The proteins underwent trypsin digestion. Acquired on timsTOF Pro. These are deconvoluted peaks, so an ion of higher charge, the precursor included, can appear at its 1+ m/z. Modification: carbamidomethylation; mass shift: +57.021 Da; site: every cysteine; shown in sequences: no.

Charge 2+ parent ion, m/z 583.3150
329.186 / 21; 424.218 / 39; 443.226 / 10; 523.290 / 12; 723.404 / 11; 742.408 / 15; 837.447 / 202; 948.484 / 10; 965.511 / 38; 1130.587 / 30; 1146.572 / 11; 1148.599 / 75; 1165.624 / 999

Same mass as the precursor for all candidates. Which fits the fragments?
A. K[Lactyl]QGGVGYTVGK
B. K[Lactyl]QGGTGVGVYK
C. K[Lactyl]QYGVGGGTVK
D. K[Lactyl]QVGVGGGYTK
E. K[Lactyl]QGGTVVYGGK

E fits best. The number of matched b and y ions is 5 for A, 5 for B, 3 for C, 3 for D and 8 for E.

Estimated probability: 90%
Fragment annotation: 329.186 = b2 | 424.218 = y4 | 443.226 = b4 | 523.290 = y5 | 723.404 = y7 | 742.408 = b7 | 837.447 = y9 | 948.484 = y10-NH3 | 965.511 = y10 | 1165.624 = parent